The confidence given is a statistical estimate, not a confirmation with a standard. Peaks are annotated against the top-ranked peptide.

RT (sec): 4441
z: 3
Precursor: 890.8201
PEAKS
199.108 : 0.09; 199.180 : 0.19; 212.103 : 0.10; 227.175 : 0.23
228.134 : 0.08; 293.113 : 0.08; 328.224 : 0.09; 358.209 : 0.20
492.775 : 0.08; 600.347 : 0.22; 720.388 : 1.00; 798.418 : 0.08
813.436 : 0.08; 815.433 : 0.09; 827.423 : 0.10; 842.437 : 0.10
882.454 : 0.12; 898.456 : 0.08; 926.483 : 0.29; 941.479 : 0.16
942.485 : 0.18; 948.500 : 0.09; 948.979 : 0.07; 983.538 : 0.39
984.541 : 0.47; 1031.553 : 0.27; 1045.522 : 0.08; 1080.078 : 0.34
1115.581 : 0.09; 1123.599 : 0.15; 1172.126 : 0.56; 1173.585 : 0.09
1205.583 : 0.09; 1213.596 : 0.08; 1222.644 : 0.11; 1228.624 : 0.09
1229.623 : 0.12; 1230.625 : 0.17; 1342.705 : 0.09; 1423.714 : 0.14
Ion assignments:
* 600.347 = y5+
* 1045.522 = y10+
* 813.436 = y15++
* 926.483 = y17++ +PE
* 1031.553 = y19++ +PL
* 1080.078 = y20++ +P
* 1123.599 = y21++ +S
* 1172.126 = y22++ +P
* 1222.644 = y23++ +T
* 815.433 = y23+++
* 227.175 = b2+ +LL
* 328.224 = b3+ +T
* 199.180 = a2+
Likeliest peptide: LLTPSPPLPEPERVVTSAADIPQSR (strong, 90%)
Elemental formula: C118H196N32O38
Theoretical neutral mass: 2669.4388 Da
Matched intensity: 38%
Taxon: Mus musculus
Measured neutral mass: 2669.438 Da
Residues the ladder does not order: P7-L8, P9-E10, P11-V15, T16-D20, I21-R25

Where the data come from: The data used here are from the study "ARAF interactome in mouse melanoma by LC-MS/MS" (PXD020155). The sample under study is from Mus musculus. Experimental condition: strain: NRAS-mutated mouse melanoma cells; material: cultured melanoma cells; medium: HAM F-12 with 10% fetal bovine serum; extract: anti-ARAF immunoprecipitation, on-bead tryptic digest. The protease used was trypsin. Spectra were acquired by HCD fragmentation; the instrument was Q Exactive HF-X.